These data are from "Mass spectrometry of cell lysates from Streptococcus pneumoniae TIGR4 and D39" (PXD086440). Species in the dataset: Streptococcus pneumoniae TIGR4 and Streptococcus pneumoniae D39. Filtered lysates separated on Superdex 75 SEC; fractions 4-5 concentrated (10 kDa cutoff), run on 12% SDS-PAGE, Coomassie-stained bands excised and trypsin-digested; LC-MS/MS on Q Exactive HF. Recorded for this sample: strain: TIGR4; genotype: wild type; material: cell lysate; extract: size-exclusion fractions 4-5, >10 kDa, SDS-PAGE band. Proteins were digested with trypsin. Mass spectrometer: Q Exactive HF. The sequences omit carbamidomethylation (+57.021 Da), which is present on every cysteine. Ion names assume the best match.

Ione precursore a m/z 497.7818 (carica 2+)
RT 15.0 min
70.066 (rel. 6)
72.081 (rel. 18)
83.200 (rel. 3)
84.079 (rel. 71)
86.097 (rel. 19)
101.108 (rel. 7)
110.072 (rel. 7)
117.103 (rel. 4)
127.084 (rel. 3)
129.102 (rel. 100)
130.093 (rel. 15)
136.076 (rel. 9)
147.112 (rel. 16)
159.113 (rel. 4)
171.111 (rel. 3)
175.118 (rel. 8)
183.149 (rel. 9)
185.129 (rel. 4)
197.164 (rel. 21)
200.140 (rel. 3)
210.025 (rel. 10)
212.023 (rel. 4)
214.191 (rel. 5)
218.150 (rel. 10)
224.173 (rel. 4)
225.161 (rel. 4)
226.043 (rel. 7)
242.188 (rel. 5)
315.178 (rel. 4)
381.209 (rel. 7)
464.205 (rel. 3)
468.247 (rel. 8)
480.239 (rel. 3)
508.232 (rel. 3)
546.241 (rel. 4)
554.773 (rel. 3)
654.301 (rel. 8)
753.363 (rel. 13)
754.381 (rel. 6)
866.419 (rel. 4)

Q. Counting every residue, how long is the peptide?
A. It has 9 residues.

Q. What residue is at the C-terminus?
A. Lysine, i.e. K.

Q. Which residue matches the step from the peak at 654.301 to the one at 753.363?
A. Gap: 99.062 | Match: valine (V) | Residue mass: 99.068

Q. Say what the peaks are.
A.
| m/z | ion |
|---|---|
| 147.112 | y1+ +K |
| 218.150 | y2+ +A |
| 381.209 | y3+ +Y |
| 468.247 | y4+ +S |
| 654.301 | y6+ +GE |
| 753.363 | y7+ +V |
| 242.188 | b2+ +KI |
| 129.102 | y1-H2O+ |
| 200.140 | y2-H2O+ |
| 224.173 | b2-H2O+ |
| 225.161 | b2-NH3+ |
| 101.108 | a1+ |
| 214.191 | a2+ |
| 72.081 | imm. V |
| 84.079 | imm. K-NH3 |
| 86.097 | imm. L/I |
| 136.076 | imm. Y |

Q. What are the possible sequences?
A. KIVGESYAK
Reliability: 99%

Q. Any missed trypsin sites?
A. Cleavage did not occur after K1; the total is 1.

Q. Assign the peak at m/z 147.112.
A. It is y1+ at m/z 147.112: the last residue (K), charge 1+.

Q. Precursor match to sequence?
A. Calculated m/z: 497.7820; error: -0.5 ppm.

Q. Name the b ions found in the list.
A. b2.